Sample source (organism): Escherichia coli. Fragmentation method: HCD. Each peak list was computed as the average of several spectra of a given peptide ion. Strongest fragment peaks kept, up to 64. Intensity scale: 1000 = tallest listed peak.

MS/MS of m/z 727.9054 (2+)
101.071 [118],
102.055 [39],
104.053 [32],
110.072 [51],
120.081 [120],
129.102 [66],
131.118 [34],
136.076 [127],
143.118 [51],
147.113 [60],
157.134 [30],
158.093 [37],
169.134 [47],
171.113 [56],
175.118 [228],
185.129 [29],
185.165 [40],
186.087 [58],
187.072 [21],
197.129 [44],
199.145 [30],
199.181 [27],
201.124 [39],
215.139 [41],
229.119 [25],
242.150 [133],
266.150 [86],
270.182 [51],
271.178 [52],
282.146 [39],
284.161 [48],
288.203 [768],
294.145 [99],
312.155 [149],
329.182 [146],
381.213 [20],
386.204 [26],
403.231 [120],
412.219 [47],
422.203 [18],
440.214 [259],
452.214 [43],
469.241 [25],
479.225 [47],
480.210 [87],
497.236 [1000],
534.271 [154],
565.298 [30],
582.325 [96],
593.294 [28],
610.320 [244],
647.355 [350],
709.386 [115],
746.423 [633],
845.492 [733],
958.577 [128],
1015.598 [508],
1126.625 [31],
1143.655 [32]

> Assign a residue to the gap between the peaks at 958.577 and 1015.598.
Taking the difference yields 57.021, in agreement with glycine (G), residue mass 57.021.

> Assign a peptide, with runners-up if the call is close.
Q[Gln->pyro-Glu]SLQGLVVLMDIR
Match confidence: high
Alternative assignments: none found

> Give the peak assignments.
101.07 (imm. Q) | 104.05 (imm. M) | 143.12 (internal GL-CO) | 158.09 (y1-NH3+) | 171.11 (internal GL) | 175.12 (y1+) | 186.09 (internal QG) | 199.15 (internal VV) | 201.12 (internal SL) | 229.12 (internal DI) | 242.15 (internal LQ) | 270.18 (internal GLV) | 271.18 (y2-NH3+) | 284.16 (a3+) | 288.20 (y2+) | 294.15 (b3-H2O+) | 312.16 (b3+) | 329.18 (internal SLQ) | 386.20 (y3-NH3+) | 403.23 (y3+) | 412.22 (a4+) | 422.20 (b4-H2O+) | 440.21 (b4+) | 469.24 (a5+) | 479.23 (b5-H2O+) | 480.21 (b5-NH3+) | 497.24 (b5+) | 534.27 (y4+) | 582.33 (a6+) | 593.29 (b6-NH3+) | 610.32 (b6+) | 647.36 (y5+) | 709.39 (b7+) | 746.42 (y6+) | 845.49 (y7+) | 958.58 (y8+) | 1015.60 (y9+) | 1126.63 (y10-NH3+) | 1143.66 (y10+)

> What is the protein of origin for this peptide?
Probable GTP-binding protein EngB (engB, P0A6P7), residues 107 to 119.

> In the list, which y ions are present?
y1, y2, y3, y4, y5, y6, y7, y8, y9 and y10.

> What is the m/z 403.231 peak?
For m/z 403.231, the assignment is y3+: the last 3 residues (DIR), charge 1+.

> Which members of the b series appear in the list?
b3, b4, b5, b6 and b7.